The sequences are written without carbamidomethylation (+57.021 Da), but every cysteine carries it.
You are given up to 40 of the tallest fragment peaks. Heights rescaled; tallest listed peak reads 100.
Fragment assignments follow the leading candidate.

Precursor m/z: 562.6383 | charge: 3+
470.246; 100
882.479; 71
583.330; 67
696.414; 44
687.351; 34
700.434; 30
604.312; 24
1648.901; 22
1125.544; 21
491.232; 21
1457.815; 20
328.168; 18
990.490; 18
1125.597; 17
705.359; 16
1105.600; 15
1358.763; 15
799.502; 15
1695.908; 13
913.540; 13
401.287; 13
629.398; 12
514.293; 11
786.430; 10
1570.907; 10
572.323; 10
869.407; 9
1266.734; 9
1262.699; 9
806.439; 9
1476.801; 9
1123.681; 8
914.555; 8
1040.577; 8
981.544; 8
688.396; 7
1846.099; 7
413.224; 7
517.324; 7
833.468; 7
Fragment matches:
413.224,y3 +THR
470.246,y4 +G
583.330,y5 +I
696.414,y6 +L
882.479,y8 +GE
981.544,y9 +V
1457.815,y13
328.168,b3 +PMV
491.232,b4 +Y
604.312,b5 +I
705.359,b6 +T
990.490,b9 +VGE
687.351,b6-H2O
786.430,b7-H2O
Peptide: PMVYITVGELIGTHR
Est. probability: 0.99
Modifications: none
Precursor error: -2.4 ppm
Explained intensity: 59%
Bond coverage: 10 of 14
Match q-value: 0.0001
Protein's organism: Mus musculus
Order taken from the database: P1-M2, G8-E9, T13-R15

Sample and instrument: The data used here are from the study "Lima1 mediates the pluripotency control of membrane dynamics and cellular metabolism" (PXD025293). Sample species: Mus musculus. Sample details: treatment: proximity-dependent biotinylation of Lima1 interactors; extract: anti-biotin antibody enrichment of biotinylated peptides. Digested with trypsin. Measured on timsTOF Pro. Charge deconvolution was applied to those fragments whose charge was readable.